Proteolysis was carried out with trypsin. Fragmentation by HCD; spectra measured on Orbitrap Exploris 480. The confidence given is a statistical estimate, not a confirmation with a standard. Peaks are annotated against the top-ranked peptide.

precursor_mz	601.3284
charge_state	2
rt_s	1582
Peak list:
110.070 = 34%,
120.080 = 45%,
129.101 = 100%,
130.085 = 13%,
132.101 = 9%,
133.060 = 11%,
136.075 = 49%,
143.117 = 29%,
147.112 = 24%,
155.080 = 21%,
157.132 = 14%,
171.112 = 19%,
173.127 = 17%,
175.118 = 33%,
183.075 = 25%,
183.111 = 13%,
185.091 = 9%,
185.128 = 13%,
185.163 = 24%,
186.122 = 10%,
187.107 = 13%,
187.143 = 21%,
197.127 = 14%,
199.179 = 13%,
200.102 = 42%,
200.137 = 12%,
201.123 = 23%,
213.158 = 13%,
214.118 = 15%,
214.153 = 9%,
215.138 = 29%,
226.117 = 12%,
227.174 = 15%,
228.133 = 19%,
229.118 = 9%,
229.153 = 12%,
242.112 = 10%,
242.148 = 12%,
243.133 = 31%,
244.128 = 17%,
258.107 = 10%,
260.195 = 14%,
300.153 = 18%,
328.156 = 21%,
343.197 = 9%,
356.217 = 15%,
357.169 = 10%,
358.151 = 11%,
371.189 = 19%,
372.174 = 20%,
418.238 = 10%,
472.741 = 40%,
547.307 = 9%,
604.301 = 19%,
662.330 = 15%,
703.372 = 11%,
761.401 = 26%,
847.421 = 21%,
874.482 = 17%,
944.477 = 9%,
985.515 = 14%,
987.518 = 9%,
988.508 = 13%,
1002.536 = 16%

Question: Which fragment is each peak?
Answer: y1 (132.101), y2 (260.195), y5 (547.307), y6 (662.330), y7 (761.401), y8 (874.482), y9 (1002.536), b2 (200.102), b3 (328.156), y9-17 (985.515), b2-17 (183.075)

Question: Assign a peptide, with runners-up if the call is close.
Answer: {"AQQIVDATDKL": 0.99}

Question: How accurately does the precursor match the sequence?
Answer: From the calculated m/z, 601.3248, an error of +6.0 ppm follows.

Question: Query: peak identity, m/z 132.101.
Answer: Ion y1 is the peak at m/z 132.101: the last residue (L), charge 1+.